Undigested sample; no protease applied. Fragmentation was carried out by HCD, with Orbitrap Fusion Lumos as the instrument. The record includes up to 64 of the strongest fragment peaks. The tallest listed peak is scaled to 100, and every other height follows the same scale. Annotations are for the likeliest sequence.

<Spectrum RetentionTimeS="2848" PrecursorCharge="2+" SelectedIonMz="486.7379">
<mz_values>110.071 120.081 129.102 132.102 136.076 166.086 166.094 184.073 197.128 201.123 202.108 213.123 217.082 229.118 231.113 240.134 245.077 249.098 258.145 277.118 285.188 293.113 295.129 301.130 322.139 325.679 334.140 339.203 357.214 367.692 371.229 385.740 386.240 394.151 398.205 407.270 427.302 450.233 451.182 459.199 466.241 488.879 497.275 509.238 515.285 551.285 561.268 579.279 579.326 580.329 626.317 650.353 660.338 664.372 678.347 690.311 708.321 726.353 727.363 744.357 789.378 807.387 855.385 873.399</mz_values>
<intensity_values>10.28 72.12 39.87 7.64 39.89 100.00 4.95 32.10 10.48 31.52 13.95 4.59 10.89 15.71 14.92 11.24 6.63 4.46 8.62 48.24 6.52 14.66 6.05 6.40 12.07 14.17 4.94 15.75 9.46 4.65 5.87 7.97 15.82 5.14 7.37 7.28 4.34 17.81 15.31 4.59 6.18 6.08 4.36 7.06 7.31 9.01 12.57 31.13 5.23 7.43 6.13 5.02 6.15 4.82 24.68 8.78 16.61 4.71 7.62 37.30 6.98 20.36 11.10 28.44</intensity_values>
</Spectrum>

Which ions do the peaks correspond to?
166.09 -> y1 +F, 295.13 -> y2 +E, 744.36 -> y6, 873.40 -> y7 +E, 229.12 -> b2 +VE, 357.21 -> b3 +K, 515.29 -> b5 +SA, 258.15 -> b5++, 678.35 -> b6 +Y, 807.39 -> b7 +E, 277.12 -> y2-H2O, 726.35 -> y6-H2O, 855.39 -> y7-H2O, 339.20 -> b3-H2O, 497.28 -> b5-H2O, 660.34 -> b6-H2O, 789.38 -> b7-H2O, 201.12 -> a2, 650.35 -> a6, 293.11 -> internal YE, 322.14 -> internal SAY, 450.23 -> internal KSAY, 451.18 -> internal SAYE, 120.08 -> immonium F, 136.08 -> immonium Y

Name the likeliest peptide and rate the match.
VEKSAYEF
Certainty: 0.99
Lower-ranked matches: none